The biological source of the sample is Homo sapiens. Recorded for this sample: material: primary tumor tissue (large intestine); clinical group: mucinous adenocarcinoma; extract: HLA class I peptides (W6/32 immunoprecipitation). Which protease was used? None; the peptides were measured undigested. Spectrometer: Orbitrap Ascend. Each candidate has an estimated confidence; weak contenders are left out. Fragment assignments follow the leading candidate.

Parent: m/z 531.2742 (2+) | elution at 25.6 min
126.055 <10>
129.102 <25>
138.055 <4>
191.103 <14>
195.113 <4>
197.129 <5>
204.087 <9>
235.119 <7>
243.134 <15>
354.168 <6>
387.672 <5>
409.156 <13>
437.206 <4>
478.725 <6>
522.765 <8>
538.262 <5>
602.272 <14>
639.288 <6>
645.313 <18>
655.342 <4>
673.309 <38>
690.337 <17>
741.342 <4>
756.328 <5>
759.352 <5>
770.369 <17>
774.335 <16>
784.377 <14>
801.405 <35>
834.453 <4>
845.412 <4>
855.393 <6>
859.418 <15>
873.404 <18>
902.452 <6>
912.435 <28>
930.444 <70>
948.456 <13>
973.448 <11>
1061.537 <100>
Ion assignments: 243.134 = y2-H2O+; 522.765 = p-NH3++; 602.272 = b5+; 645.313 = a6+; 673.309 = b6+; 784.377 = b7-NH3+; 801.405 = b7+; 902.452 = a8+; 912.435 = b8-H2O+; 930.444 = b8+; 1061.537 = p+
Peptide: REMANAKEI, probability 0.99
Theoretical neutral mass: 1060.5335 Da
Intensity explained: 57%
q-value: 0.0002
Organism: Homo sapiens
Order not fixed by the main ion series: R1-N5